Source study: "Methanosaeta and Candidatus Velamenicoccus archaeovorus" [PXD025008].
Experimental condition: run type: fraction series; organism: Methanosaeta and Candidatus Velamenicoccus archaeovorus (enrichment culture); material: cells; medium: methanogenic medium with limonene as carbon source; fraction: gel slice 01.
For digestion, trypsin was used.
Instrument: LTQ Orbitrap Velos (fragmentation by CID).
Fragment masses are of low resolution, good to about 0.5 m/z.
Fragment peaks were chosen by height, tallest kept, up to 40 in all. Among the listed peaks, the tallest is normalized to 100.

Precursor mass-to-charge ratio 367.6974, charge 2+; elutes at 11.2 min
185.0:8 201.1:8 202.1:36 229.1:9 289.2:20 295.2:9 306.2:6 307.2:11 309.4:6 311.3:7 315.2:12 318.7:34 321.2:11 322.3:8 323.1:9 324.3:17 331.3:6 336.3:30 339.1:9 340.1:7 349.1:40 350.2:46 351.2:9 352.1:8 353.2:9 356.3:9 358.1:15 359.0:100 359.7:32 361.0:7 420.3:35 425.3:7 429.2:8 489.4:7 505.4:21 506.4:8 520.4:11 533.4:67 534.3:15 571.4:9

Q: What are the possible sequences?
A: SNIMAAK (confidence 0.98)

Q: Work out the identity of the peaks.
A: p-H2O++ at 359.0, y5+ at 533.4, b2+ at 202.1, y4+ at 420.3, y3+ at 289.2, y6++ at 324.3, y5+ isotope at 534.3, b3+ at 315.2, b6-NH3+ at 571.4, y2-NH3+ at 201.1, b2-NH3+ at 185.0, b4-NH3+ at 429.2, a5+ at 489.4

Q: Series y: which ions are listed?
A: y3, y4, y5 and y6.